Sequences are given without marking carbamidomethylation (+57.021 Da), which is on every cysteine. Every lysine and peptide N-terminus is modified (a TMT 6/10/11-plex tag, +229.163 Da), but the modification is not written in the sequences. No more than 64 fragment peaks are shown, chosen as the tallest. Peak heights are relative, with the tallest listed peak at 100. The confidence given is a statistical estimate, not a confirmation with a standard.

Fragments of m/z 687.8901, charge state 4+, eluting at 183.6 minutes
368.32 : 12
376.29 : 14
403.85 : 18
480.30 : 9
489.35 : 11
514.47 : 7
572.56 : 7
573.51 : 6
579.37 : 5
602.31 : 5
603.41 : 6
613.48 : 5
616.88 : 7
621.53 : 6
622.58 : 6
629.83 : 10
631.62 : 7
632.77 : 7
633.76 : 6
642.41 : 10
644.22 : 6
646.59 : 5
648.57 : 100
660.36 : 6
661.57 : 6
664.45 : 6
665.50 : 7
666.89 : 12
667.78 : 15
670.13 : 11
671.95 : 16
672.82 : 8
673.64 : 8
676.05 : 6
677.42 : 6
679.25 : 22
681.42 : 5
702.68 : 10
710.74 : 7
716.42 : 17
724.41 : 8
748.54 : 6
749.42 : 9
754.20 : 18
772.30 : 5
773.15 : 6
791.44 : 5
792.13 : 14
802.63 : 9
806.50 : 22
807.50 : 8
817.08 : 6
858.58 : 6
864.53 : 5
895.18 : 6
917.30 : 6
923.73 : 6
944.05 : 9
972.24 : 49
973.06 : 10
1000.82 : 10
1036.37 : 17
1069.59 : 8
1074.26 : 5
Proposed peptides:
1) LHVVGAPGGQSLSLSLDDLHKF 99%
Formula: C119[13C]8H204N30[15N]2O35
Precursor mass error: -2.3 ppm
Explained intensity: 41%
Taxon: Rattus norvegicus
Cleavage: one end was not made by the enzyme
Order not fixed by the main ion series: L1-H2, V4-G5, G9-Q10, S13-S15, L16-F22
Marked peaks:
702.68: y10++
802.63: y12++
895.18: y14++
923.73: y15++
972.24: y16++
648.57: y16+++
480.30: b2
579.37: b3
368.32: b5++
806.50: b6
403.85: b6++
616.88: b11++
817.08: b15++
1036.37: y18++ or b19-H2O++
807.50: b6 isotope

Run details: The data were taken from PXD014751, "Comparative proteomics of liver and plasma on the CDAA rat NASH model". The sample originates from Rattus norvegicus. Recorded for this sample: strain: Han Wistar (RjHan:WI); time: 12 weeks on diet; diet: CDAA and CSAA animals mixed in one TMT plex. Proteolysis: trypsin. How were the spectra acquired? On Orbitrap Fusion Lumos, using CID. The fragment scans are low resolution (about ±0.5 m/z).